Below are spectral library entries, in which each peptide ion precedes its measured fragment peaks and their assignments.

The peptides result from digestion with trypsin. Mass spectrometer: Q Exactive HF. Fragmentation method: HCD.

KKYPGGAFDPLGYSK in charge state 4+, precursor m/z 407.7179
120.081 [1000] F immonium
129.102 [506] b2++
582.324 [327]
396.733 [246]
183.149 [209] internal PL-CO
136.075 [206] Y immonium
454.226 [199] y4+
283.139 [195] internal PGGA
234.144 [172] y2+
792.460 [145]
147.113 [145] y1+
482.747 [134] b9++
695.407 [134]
216.134 [130] y2-H2O+
263.102 [123] internal FD
212.102 [116] internal PGG
574.295 [111]
193.097 [109]
503.261 [107]
130.086 [96] y1-NH3+
295.175 [94]
191.118 [87]
292.165 [86] internal KY
217.097 [79]
545.234 [79] internal PGGAFD
235.107 [77] internal FD-CO
362.239 [70]
116.071 [65]
185.092 [64] internal DP-CO
631.351 [56] b6+
211.144 [51] internal PL
702.392 [49] b7+
247.143 [48]
411.236 [48]
169.133 [47]
486.233 [46]
264.825 [43]
275.207 [42]
255.144 [42]
103.054 [41]
546.302 [39]
475.267 [39]
525.303 [38]
557.271 [37]
446.203 [35]
567.313 [35] y5+
418.208 [34]
664.366 [34] y6+
196.060 [34]
403.232 [33] b3-NH3+
268.165 [32] internal PLG
454.748 [30]
907.487 [30]
175.119 [29]
446.239 [29] internal KYPG
836.391 [29]
198.123 [28]
155.081 [28] internal PG
474.235 [28] b9-NH3++
425.735 [27]
472.250 [27]
213.087 [25] internal DP
397.207 [25] y3+
964.485 [25] b9+
Confidence: 99%

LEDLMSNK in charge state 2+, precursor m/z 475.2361
215.139 [1000] a2+
707.338 [775] y6+
348.187 [496] y3+
836.380 [455] y7+
129.102 [432] y1-H2O+
243.133 [306] b2+
261.156 [285] y2+
479.228 [283] y4+
592.312 [269] y5+
358.160 [265] b3+
147.113 [204] y1+
201.123 [168] internal DL-CO
229.118 [160] internal DL
303.191 [157]
302.190 [152]
217.137 [136]
130.086 [124] y1-NH3+
102.055 [116] E immonium
136.076 [109]
818.368 [107] y7-H2O+
301.186 [106]
360.159 [88] internal DLM
175.119 [86]
313.150 [86]
226.118 [81]
245.076 [74] internal ED
244.129 [70] y2-NH3+
104.053 [70] M immonium
288.202 [65]
704.323 [63]
197.128 [61]
331.161 [59] y3-NH3+
819.362 [53] y7-NH3+
447.191 [50] internal DLMS
340.151 [50] b3-H2O+
707.269 [49]
120.081 [44]
677.328 [42]
690.312 [42] y6-NH3+
170.117 [40]
243.145 [40] y2-H2O+
425.674 [40]
225.576 [38]
542.266 [38]
443.250 [35]
302.102 [35]
462.203 [31] y4-NH3+
589.294 [30]
395.192 [29]
202.082 [29] internal SN
227.067 [28] internal ED-H2O
747.207 [28]
258.526 [28]
309.082 [27]
116.071 [27]
334.106 [27]
689.331 [27]
461.217 [26] y4-H2O+
186.124 [25]
143.118 [25]
315.140 [24]
130.091 [24]
171.815 [23]
110.316 [23]
Confidence: 99%

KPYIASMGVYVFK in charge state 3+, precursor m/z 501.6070
120.080 [1000] F immonium
249.122 [244]
147.112 [170] y1+
130.086 [126] y1-NH3+
129.102 [120] y1-H2O+
159.091 [99]
277.117 [90]
157.133 [82] internal IA-CO
110.071 [75]
136.075 [73] Y immonium
130.065 [67]
186.090 [62]
246.180 [58]
712.399 [51] y6+
545.341 [47]
432.258 [47]
103.054 [44]
294.180 [41] y2+
102.055 [41]
660.369 [39] b6+
556.310 [35] y4+
175.086 [34]
644.412 [34]
781.469 [32]
1041.565 [31]
496.226 [28]
609.310 [28]
104.053 [28] M immonium
613.347 [26]
173.091 [26]
201.086 [25]
483.772 [25]
397.161 [23]
521.286 [23]
794.436 [22]
792.410 [21]
680.349 [20]
483.270 [20]
320.159 [20] internal GVY
793.428 [20]
237.134 [20]
185.128 [19] internal IA
520.786 [19]
980.511 [18]
393.247 [18] y3+
1040.564 [18]
577.830 [18]
348.154 [18]
258.159 [17]
391.237 [17]
642.359 [17] b6-H2O+
235.143 [17]
143.117 [17]
132.080 [16]
668.860 [15]
209.138 [14]
302.097 [14]
175.118 [13]
673.339 [12]
581.279 [12]
809.393 [12]
260.102 [12]
848.431 [12] b8+
350.216 [12]
Confidence: 99%

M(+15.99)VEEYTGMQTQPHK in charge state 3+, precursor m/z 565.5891
381.224 [1000] y3+
219.116 [993] a2+
136.076 [621] Y immonium
155.118 [492]
235.119 [432] internal PH
926.449 [404] y8+
104.053 [347] M immonium
721.364 [335] y6-NH3+
610.332 [293] y5+
376.153 [280] b3+
147.113 [272] y1+
738.391 [265] y6+
505.194 [254] b4+
247.110 [244] b2+
284.172 [213] y2+
129.103 [207] y1-H2O+
473.735 [203]
762.330 [193] b7-CH4SO+
547.863 [183]
130.086 [177] y1-NH3+
259.093 [176] internal EE
265.118 [162] internal YT
425.146 [160]
1027.495 [158] y9+
424.646 [149]
143.118 [142]
529.852 [139]
763.850 [139]
113.071 [133]
849.411 [133]
207.124 [126] internal PH-CO
363.214 [124] y3-H2O+
869.429 [121] y7+
127.087 [117]
266.161 [115] y2-H2O+
183.113 [115] b2-CH4SO+
720.379 [112] y6-H2O+
110.072 [106] H immonium
166.061 [101]
326.676 [101]
441.197 [98] b4-CH4SO+
808.315 [96] b7-H2O+
592.314 [94] y5-H2O+
241.082 [91] internal EE-H2O
549.844 [91]
212.103 [89]
175.119 [89]
502.277 [88]
703.355 [87]
101.071 [87] Q immonium
253.131 [85]
231.098 [84] internal EE-CO
826.325 [81] b7+
514.254 [77] y9++
131.082 [77]
544.203 [75]
344.152 [74]
306.144 [72]
689.281 [72]
424.142 [69]
492.258 [69] y4-NH3+
237.123 [69] internal YT-CO
435.218 [69] y7++
312.155 [68] b3-CH4SO+
Confidence: 99%

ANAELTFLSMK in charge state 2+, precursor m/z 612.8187
186.087 [1000] b2+
129.102 [670] y1-H2O+
120.081 [655] F immonium
726.383 [600] y6+
169.060 [552] b2-NH3+
839.466 [551] y7+
365.184 [550] y3+
136.075 [508]
1039.546 [475] y9+
341.144 [438]
968.507 [424] y8+
141.065 [420]
147.112 [395] y1+
173.128 [364] internal LS-CO
916.474 [334]
806.367 [308]
257.123 [301] b3+
110.071 [288]
625.336 [271] y5+
212.102 [270]
278.155 [266] y2+
158.092 [252] a2+
130.086 [250] y1-NH3+
478.269 [245] y4+
622.246 [243]
493.206 [242]
245.127 [240]
689.311 [239]
127.086 [226]
369.140 [219] b4-NH3+
335.178 [210]
155.081 [209]
201.086 [195] internal AE
201.123 [184] internal LS
358.211 [168]
175.118 [160]
735.331 [157]
173.092 [155] internal AE-CO
215.138 [155] internal LT
277.154 [147]
204.133 [144]
249.123 [143] internal TF
217.133 [140]
344.195 [124] internal LTF-H2O
950.494 [123] y8-H2O+
157.133 [117]
332.108 [110]
102.055 [106] E immonium
183.148 [104]
243.133 [104] internal EL
647.863 [100]
216.097 [99]
187.144 [96] internal LT-CO
290.080 [93]
334.174 [93]
233.164 [92] internal FL-CO
362.205 [86] internal LTF
143.117 [80]
314.170 [80] internal AEL
386.166 [80] b4+
240.097 [80] b3-NH3+
323.133 [77]
261.157 [75] internal FL
821.454 [75] y7-H2O+
Confidence: 99%

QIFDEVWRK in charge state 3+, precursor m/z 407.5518
120.080 [1000] F immonium
489.290 [454] y3+
197.127 [410]
832.427 [216] y6+
136.075 [209]
263.102 [207] internal FD
486.232 [193] b4-H2O+
196.144 [192]
129.065 [190]
350.198 [187] y5-H2O++
588.361 [187] y4+
147.112 [171] y1+
129.102 [170] y1-H2O+
361.196 [169]
615.273 [142] b5-H2O+
416.717 [136] y6++
490.250 [131] y7++
717.397 [125] y5+
224.138 [123] b2-H2O+
175.118 [118]
159.091 [104] W immonium
235.106 [103] internal FD-CO
169.133 [100]
130.086 [98] y1-NH3+
294.683 [90] y4++
102.055 [86] E immonium
359.203 [84] y5++
460.263 [84]
217.080 [83] internal DE-CO
401.548 [79] prec-H2O+++
245.075 [77] internal DE
110.071 [73]
225.503 [73]
130.064 [69]
303.213 [68] y2+
392.143 [64] internal FDE
288.201 [63]
214.153 [61] a2+
448.249 [59]
587.275 [57]
343.185 [57] internal WR
295.138 [57]
233.163 [53]
666.324 [50]
217.096 [49]
594.304 [49]
614.799 [47]
103.054 [45]
201.122 [45]
159.112 [44]
183.112 [42]
414.268 [42]
917.497 [39]
213.912 [38]
129.406 [35]
166.227 [34]
Confidence: 99%